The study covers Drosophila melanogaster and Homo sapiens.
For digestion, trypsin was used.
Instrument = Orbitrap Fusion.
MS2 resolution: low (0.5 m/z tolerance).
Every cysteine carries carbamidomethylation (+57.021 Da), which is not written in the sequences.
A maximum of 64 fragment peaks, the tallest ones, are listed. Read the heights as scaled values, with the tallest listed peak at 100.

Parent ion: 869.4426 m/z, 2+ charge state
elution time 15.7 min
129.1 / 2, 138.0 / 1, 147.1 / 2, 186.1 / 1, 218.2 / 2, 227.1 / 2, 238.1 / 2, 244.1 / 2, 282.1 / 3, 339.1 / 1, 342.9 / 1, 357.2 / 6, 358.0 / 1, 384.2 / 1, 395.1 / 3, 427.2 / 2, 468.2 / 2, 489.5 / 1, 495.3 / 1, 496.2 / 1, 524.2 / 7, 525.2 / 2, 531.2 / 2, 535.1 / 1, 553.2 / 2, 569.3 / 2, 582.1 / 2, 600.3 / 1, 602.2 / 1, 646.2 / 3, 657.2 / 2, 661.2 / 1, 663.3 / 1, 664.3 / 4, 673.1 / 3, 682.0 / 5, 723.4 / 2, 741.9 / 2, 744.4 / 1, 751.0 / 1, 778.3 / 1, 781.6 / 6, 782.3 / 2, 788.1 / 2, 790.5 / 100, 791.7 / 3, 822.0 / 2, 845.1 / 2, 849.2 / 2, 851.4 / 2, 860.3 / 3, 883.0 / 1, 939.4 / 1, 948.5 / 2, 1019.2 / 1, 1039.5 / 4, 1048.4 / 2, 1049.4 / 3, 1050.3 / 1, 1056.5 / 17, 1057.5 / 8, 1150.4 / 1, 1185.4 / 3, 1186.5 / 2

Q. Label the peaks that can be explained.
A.
y7	673.1
y11	1056.5
y12 +E	1185.4
y15^2+ +PSL	741.9
y16^2+ +P	790.5
b7	682.0
y1-18	129.1
y11-17	1039.5
b3-18	238.1
b7-18	664.3
precursor-18^2+	860.3
y11 M+1	1057.5
y12 M+1	1186.5

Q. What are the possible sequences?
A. GTPPSLEPTNAAANQAAK - almost certain, 99%

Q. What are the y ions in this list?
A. y7, y11, y12, y15 and y16.

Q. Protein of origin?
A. GM06687p (Lint-1, Q95S76, Drosophila melanogaster), residues 318 to 335.

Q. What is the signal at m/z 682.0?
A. Ion b7 is the peak at m/z 682.0: the first 7 residues (GTPPSLE), charge 1+.

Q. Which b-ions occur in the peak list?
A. b7.